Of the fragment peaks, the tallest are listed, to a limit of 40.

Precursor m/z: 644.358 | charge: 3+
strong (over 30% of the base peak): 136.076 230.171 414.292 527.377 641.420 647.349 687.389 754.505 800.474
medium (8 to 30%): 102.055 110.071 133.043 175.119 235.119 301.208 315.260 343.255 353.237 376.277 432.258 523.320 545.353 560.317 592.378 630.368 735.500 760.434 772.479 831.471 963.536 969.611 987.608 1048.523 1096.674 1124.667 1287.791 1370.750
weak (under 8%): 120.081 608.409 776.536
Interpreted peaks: 102.055 = Imm-E | 133.043 = Imm-C(cam) | 175.119 = y1 | 230.171 = intact tag | 315.260 = a1 | 343.255 = b1 | 414.292 = b2 | 432.258 = y4 | 527.377 = b3 | 560.317 = y5 | 641.420 = b4 | 647.349 = y6 | 754.505 = b5 | 760.434 = y7 | 831.471 = y8 | 1048.523 = y10
Peptide matches:
#1 [+229.1629]-IALNLEGC[+57.0215]ALSQGSLR (99%)
PTMs: a TMT 6/10/11-plex tag on the N-terminus and carbamidomethylation on C8
Molecular formula: C79[13C]4H144N23[15N]O26S
Protein's organism: Homo sapiens
Residues whose order the peaks leave open: G7-C8, G13-L15

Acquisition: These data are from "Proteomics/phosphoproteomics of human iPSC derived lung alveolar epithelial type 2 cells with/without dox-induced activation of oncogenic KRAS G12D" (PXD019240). Species sampled: Homo sapiens. Digestion protease: trypsin. Spectra from Q Exactive HF-X. Multiply charged fragments may be listed at their singly charged m/z, since the data were charge-deconvoluted.